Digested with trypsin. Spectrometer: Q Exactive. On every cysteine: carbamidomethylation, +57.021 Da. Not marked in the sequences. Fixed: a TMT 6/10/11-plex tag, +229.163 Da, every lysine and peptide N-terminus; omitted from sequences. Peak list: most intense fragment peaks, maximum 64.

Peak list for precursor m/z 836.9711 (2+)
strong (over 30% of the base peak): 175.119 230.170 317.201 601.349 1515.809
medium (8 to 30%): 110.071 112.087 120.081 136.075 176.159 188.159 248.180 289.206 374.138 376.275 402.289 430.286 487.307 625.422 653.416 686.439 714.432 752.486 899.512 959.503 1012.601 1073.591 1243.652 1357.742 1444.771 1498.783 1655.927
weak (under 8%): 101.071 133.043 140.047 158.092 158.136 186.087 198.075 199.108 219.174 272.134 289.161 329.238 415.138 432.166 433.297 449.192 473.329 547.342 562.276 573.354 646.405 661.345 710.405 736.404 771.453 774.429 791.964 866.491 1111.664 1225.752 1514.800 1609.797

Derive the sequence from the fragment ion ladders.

The precursor sits at m/z 836.9711 with charge 2+, so the neutral mass is 1671.928 Da.

y series | from C-terminus | start H2O + H+ (19.018):
y1 175.119: +156.101 = R
y2 289.161: +114.042 = N
y3 449.192: +160.031 = C(+57.02)
y4 562.276: +113.084 = L/I
y5 661.345: +99.069 = V
y6 774.429: +113.084 = L/I
y8 959.503: +185.074 = a gap that fits A + N, or G + Q (order open)
y? 1243.652: +284.149 = a gap that fits Q + R (order open)
Step from the last y ion to MH+: 429.28 = a gap that fits L/I + S, or T + V, after taking off the terminal +229.16 (order open)

Reading from the N-terminal end, the b series starts at a proton (1.007):
b1 317.201: +316.194 = S with the terminal +229.16
b2 430.286: +113.085 = L/I
b3 487.307: +57.021 = G
b4 601.349: +114.042 = N
b5 714.432: +113.083 = L/I
b6 771.453: +57.021 = G
b7 899.512: +128.059 = Q
b8 1012.601: +113.089 = L/I
b9 1111.664: +99.063 = V

The peptide assignment is SLGNIGQLVICNR, for which the calculated mass is 1671.929 Da. Telling L from I takes more than these masses.

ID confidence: 0.99
Assignments: 101.071: immonium Q; 112.087: immonium R-NH3; 133.043: immonium C(cam); 158.092: y(1)-NH3; 175.119: y(1); 230.170: tag ion; 272.134: y(2)-NH3; 289.161: y(2); 289.206: a(1); 317.201: b(1); 402.289: a(2); 430.286: b(2); 432.166: y(3)-NH3; 449.192: y(3); 487.307: b(3); 562.276: y(4); 573.354: a(4); 601.349: b(4); 661.345: y(5); 686.439: a(5); 714.432: b(5); 771.453: b(6); 774.429: y(6); 899.512: b(7); 959.503: y(8); 1012.601: b(8); 1111.664: b(9); 1243.652: y(11)